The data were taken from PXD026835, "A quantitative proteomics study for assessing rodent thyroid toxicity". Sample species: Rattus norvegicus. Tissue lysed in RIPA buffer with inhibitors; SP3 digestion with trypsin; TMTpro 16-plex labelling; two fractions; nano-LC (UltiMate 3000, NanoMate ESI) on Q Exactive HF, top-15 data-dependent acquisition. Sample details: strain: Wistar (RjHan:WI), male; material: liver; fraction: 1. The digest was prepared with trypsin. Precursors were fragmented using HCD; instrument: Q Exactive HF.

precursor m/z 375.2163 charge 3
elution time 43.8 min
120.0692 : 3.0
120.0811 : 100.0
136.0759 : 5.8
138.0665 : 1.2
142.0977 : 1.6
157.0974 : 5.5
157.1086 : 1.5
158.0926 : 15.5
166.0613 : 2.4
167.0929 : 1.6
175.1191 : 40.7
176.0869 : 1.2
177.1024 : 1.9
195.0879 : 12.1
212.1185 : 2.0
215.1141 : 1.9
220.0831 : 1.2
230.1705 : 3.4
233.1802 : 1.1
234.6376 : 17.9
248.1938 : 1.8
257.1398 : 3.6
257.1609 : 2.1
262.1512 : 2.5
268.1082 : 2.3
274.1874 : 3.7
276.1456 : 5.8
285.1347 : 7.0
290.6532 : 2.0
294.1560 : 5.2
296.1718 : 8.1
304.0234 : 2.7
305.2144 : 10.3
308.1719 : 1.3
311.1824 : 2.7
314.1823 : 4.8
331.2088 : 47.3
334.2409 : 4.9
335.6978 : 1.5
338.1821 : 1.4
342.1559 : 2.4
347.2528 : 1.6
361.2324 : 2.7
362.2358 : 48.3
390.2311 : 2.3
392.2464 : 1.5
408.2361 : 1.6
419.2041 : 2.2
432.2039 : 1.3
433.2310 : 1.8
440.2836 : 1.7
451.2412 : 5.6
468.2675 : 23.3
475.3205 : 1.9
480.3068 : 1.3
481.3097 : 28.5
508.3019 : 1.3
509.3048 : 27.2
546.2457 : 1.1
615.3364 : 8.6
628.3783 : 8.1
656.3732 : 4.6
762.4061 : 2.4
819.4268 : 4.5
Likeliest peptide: (tmtpro)-GFFHGVR - 99%
Modified residues: a TMTpro tag on the N-terminus | Molecular formula: C47[13C]7H79N13[15N]2O11 | Intensity explained: 84% | Cleavages seen: 6 of 6 | Taxon: Rattus norvegicus | Observed mass: 1122.627 Da | Order not shown by the fragments: none
Peak identities:
m/z 120.08: imm(F)
m/z 157.10: int(GV)
m/z 157.11: y1-H2O
m/z 158.09: y1-NH3
m/z 167.09: int(HG-CO)
m/z 175.12: y1
m/z 195.09: int(HG)
m/z 234.64: y4^2+
m/z 257.14: int(FH-CO)
m/z 257.16: y2-NH3
m/z 274.19: y2
m/z 285.13: int(FH)
m/z 294.16: int(HGV)
m/z 305.21: tag ion
m/z 308.17: y5^2+
m/z 314.18: y3-NH3
m/z 331.21: y3
m/z 334.24: a1
m/z 342.16: int(FHG)
m/z 362.24: b1
m/z 432.20: int(FFH)
m/z 451.24: y4-NH3
m/z 468.27: y4
m/z 481.31: a2
m/z 509.30: b2
m/z 615.34: y5
m/z 628.38: a3
m/z 656.37: b3
m/z 762.41: y6